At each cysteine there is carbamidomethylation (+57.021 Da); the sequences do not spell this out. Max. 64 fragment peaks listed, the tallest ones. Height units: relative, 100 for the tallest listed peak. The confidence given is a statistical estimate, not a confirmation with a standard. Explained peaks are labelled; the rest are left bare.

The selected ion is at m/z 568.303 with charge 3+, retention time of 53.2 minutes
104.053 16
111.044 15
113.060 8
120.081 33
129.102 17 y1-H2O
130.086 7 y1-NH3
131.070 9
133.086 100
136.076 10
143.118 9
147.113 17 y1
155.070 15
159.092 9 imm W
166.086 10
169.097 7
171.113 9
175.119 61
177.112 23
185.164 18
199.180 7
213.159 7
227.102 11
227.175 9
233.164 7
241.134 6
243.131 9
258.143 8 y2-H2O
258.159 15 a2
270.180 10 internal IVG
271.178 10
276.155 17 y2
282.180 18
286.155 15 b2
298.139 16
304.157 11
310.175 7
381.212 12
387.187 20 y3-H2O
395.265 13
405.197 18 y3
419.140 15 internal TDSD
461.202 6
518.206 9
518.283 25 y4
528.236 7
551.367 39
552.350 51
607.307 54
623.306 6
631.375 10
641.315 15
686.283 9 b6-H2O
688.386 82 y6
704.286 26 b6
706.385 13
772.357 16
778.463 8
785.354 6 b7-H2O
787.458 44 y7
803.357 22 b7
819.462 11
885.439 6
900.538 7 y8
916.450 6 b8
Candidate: WVTDSDVIVGILEEK
Probability correct: 99%
Theoretical neutral mass: 1701.8825 Da; Matched intensity: 35%; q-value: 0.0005; Precursor neutral mass: 1701.887 Da; Order not shown by the fragments: W1-V2, T3-D6, G10-I11

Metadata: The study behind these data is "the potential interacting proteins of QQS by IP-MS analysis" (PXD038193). The specimen is from Arabidopsis thaliana. Proteolytic enzyme: trypsin. Spectra from LTQ, fragmentation method HCD.